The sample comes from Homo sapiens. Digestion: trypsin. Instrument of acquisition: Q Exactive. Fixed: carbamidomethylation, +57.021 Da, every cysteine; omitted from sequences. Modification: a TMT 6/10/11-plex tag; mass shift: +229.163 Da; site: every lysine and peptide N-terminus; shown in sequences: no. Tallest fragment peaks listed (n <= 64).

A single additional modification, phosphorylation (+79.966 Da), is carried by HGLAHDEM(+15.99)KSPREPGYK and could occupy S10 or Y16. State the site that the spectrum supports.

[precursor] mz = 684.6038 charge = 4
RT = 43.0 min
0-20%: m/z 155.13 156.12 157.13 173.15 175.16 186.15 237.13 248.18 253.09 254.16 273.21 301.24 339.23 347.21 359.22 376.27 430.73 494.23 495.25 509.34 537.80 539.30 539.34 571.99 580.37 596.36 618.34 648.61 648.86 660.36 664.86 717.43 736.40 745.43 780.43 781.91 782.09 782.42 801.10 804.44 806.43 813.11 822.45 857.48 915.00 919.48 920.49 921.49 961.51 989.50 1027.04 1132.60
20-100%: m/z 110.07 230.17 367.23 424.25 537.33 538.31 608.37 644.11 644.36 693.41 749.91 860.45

Position of the modification: S10. Written out: HGLAHDEM(+15.99)KS(+79.97)PREPGYK. Judged by y7++ at 538.31, y3 at 596.36 and y4 at 693.41, the fit is to S10 and not to Y16.

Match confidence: almost certain
Identified fragments:
mz,ion
376.27,y1
596.36,y3
693.41,y4
347.21,y4++
822.45,y5
538.31,y7++
367.23,b1
424.25,b2
537.33,b3
608.37,b4
745.43,b5
860.45,b6
430.73,b6++
989.50,b7
495.25,b7++
804.44,y5-H2O
781.91,b10-H3PO4++
339.23,a1
509.34,a3
580.37,a4
717.43,a5
253.09,int. HD
254.16,int. PR
110.07,immonium H
230.17,intact tag
782.42,b10-H3PO4++ M+1